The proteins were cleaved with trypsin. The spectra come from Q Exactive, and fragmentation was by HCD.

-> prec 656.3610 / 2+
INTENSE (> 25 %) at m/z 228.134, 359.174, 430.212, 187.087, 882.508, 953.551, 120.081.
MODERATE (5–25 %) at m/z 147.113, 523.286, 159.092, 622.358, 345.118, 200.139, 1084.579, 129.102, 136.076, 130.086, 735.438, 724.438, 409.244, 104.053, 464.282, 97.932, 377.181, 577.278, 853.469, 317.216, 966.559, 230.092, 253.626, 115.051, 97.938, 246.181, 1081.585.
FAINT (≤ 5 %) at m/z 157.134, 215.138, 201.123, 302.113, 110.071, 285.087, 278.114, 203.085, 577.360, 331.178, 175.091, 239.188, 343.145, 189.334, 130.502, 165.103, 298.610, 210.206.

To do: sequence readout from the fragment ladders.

A precursor at m/z 656.3610 with charge 2+ means a neutral mass of 1310.707 Da.

For the y series, read from the C-terminus and start from water plus a proton (19.018):
y1 147.113: +128.095 = K
y2 246.181: +99.068 = V
y3 409.244: +163.063 = Y
y4 523.286: +114.042 = N
y5 622.358: +99.072 = V
y6 735.438: +113.080 = L/I
y7 882.508: +147.070 = F
y8 953.551: +71.043 = A
y9 1084.579: +131.028 = M
Mass difference, last y ion to MH+: 227.14 = a gap that could be A + R, or L/I + N, or Q + V

From the N-terminus, the b series, with one proton (1.007) as its origin:
b(n) 115.051: +114.044 = tentatively N, or G + G
b(n) 228.134: +113.083 = L/I
b(n) 359.174: +131.040 = M
b(n) 430.212: +71.038 = A
b(n) 577.278: +147.066 = F

What the steps support is [114.044]LMAFLVNYVK; they leave the rest open. L is written for L/I.

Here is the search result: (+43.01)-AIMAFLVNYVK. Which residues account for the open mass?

114.044: (+43.01)-A, 114.043 by calculation
Calculated mass 1310.706 Da; observed 1310.707 Da.

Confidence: 90%
Marked peaks: 104.053: immonium M, 115.051: b(1), 120.081: immonium F, 129.102: y(1)-18, 130.086: y(1)-17, 136.076: immonium Y, 147.113: y(1), 175.091: internal MA-28, 200.139: a(2), 203.085: internal MA, 228.134: b(2), 246.181: y(2), 278.114: internal NY, 331.178: a(3), 359.174: b(3), 377.181: internal VNY, 409.244: y(3), 430.212: b(4), 523.286: y(4), 577.278: b(5), 622.358: y(5), 735.438: y(6), 882.508: y(7), 953.551: y(8), 1084.579: y(9)